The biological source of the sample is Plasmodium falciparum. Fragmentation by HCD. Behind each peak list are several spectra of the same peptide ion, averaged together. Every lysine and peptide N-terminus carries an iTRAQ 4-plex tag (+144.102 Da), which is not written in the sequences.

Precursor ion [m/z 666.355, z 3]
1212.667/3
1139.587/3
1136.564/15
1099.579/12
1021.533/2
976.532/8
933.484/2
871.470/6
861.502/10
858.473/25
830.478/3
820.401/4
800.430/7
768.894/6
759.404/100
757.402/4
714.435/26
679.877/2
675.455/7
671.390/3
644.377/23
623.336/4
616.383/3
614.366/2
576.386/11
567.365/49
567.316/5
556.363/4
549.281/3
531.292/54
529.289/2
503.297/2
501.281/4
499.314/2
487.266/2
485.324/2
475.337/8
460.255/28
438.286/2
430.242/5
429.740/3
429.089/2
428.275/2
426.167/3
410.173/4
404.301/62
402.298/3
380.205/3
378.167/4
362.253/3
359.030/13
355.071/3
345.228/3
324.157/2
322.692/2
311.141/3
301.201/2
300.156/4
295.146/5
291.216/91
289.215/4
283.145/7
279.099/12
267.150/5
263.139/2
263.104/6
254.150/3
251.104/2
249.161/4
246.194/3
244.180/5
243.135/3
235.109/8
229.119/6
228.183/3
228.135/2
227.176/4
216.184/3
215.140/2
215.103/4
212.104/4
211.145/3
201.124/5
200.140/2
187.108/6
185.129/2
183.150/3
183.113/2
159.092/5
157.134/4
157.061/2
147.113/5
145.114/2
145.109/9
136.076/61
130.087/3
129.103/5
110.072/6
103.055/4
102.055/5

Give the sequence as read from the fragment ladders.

The precursor ion at m/z 666.355 carries charge 3+, so its neutral mass is 1996.043 Da.

y series, read from the C-terminus, starting from water plus a proton (19.018):
y1 291.216: +272.198 = K(+144.10)
y2 404.301: +113.085 = L/I
y3 567.365: +163.064 = Y
y4 714.435: +147.070 = F
y5 861.502: +147.067 = F
y6 976.532: +115.030 = D
y7 1139.587: +163.055 = Y
Last y ion to whole peptide (MH+): 857.46 = a gap (residues unknown)

From the N-terminus, the b series, with one proton (1.007) as its origin:
b1 244.180: +243.173 = V with the terminal +144.10
b2 345.228: +101.048 = T
b3 460.255: +115.027 = D
b4 531.292: +71.037 = A
b5 644.377: +113.085 = L/I
b6 759.404: +115.027 = D
b7 858.473: +99.069 = V
b8 1021.533: +163.060 = Y
b9 1136.564: +115.031 = D

So the match is VTDAIDVYDFFYIK, and its mass works out to 1996.044 Da. Caveat: nothing in these steps tells L from I.

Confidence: secure, 99%
Peaks accounted for:
m/z 136.076: imm. Y
m/z 145.109: intact tag
m/z 157.134: AI-CO internal
m/z 185.129: AI internal
m/z 187.108: DV-CO internal
m/z 201.124: ID-CO internal
m/z 215.103: DV internal
m/z 216.184: a1
m/z 229.119: ID internal
m/z 235.109: DF-CO internal
m/z 244.180: b1
m/z 251.104: YD-CO internal
m/z 263.104: DF internal
m/z 263.139: VY internal
m/z 267.150: FF-CO internal
m/z 279.099: YD internal
m/z 283.145: FY-CO internal
m/z 291.216: y1
m/z 295.146: FF internal
m/z 300.156: DAI internal
m/z 311.141: FY internal
m/z 345.228: b2
m/z 378.167: DVY internal
m/z 404.301: y2
m/z 410.173: DFF internal
m/z 426.167: YDF internal
m/z 460.255: b3
m/z 503.297: a4
m/z 531.292: b4
m/z 567.365: y3
m/z 616.383: a5
m/z 644.377: b5
m/z 714.435: y4
m/z 759.404: b6
m/z 830.478: a7
m/z 858.473: b7
m/z 861.502: y5
m/z 976.532: y6
m/z 1021.533: b8
m/z 1136.564: b9
m/z 1139.587: y7